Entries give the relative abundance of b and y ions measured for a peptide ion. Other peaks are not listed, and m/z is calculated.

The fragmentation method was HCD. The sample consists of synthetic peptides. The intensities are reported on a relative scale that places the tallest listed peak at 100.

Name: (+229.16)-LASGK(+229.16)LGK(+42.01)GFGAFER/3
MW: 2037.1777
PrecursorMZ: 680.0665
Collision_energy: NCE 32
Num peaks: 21
175.119 81 y1
304.162 5 y2
343.254 34 b1
414.291 16 b2
458.305 23 b5^2
514.847 32 b6^2
543.358 14 b7^2
628.411 36 b8^2
656.921 27 b9^2
726.357 7 y6
730.456 19 b10^2
740.927 10 y11^2
758.966 24 b11^2
769.438 13 y12^2
783.378 17 y7
794.485 36 b12^2
812.954 24 y13^2
848.473 100 y14^2
868.019 23 b13^2
932.540 51 b14^2
1010.505 18 y9

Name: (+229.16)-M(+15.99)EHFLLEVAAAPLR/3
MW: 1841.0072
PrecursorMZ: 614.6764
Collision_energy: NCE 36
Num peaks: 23
175.119 12 y1
322.157 86 b3^2
377.206 3 b1
385.256 13 y3
395.691 100 b4^2
452.233 62 b5^2
456.293 15 y4
506.248 8 b2
508.775 22 b6^2
527.330 33 y5
573.297 34 b7^2
598.367 64 y6
622.831 5 b8^2
643.307 55 b3
658.350 2 b9^2
697.436 48 y7
790.376 11 b4
826.478 53 y8
903.460 6 b5
939.562 45 y9
1052.646 15 y10
1145.586 1 b7
1199.715 3 y11

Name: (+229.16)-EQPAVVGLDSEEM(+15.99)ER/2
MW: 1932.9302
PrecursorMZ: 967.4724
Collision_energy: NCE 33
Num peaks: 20
175.119 25 y1
304.162 5 y2
359.213 71 b1
451.197 6 y3
487.271 100 b2
580.240 6 y4
584.324 6 b3
655.361 34 b4
754.430 53 b5
796.314 20 y6
853.498 37 b6
910.520 11 b7
1023.604 12 b8
1081.447 9 y9
1138.631 39 b9
1180.515 9 y10
1225.663 3 b10
1354.705 9 b11
1447.673 13 y13
1483.748 9 b12

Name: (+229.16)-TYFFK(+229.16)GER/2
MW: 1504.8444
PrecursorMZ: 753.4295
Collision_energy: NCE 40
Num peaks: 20
175.119 100 y1
304.162 6 y2
331.218 79 b1
359.724 2 y4^2
361.183 24 y3
433.258 1 y5^2
494.281 55 b2
506.793 3 y6^2
573.342 14 b5^2
588.324 8 y7^2
601.852 5 b6^2
641.350 63 b3
666.374 24 b7^2
718.441 16 y4
788.418 38 b4
865.509 21 y5
1012.578 28 y6
1145.676 8 b5
1175.641 70 y7
1202.697 6 b6